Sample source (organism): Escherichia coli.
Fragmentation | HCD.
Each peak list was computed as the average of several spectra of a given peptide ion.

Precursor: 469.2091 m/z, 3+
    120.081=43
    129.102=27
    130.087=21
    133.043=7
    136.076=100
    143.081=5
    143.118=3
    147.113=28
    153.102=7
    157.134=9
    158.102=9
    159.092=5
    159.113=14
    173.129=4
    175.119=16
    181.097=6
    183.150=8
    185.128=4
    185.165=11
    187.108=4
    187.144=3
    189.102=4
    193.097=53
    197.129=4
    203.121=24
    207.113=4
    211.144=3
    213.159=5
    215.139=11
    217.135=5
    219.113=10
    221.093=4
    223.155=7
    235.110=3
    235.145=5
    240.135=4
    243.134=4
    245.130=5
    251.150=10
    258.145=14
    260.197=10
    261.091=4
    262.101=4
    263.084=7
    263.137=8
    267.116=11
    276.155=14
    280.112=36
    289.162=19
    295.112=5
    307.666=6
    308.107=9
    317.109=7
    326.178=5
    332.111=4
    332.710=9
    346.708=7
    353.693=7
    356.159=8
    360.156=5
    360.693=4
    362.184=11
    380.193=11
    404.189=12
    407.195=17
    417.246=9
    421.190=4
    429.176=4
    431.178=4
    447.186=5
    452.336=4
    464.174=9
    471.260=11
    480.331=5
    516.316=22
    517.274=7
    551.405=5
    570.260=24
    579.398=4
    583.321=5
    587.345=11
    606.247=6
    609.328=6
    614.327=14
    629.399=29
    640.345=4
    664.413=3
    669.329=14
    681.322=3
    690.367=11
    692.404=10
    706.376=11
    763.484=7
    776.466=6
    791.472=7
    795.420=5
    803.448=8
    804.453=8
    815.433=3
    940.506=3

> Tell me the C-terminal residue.
K, that is, lysine.

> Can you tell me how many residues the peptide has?
It has 12 residues.

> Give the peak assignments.
- y1, 147.11
- y2, 276.16
- y3, 407.20
- y4, 570.26
- y5, 669.33
- b2, 143.08
- b6, 606.25
- y1-H2O, 129.10
- y1-NH3, 130.09
- y2-H2O, 258.15
- int(SND), 317.11
- int(FSND), 464.17
- imm. F, 120.08
- imm. Y, 136.08

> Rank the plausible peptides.
AAFSNDMVYMEK (near certain)

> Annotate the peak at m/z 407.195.
m/z 407.195 is labelled y3, which refers to the last 3 residues (MEK), charge 1+.

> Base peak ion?
That peak, m/z 136.076, is imm. Y: the immonium ion of tyrosine.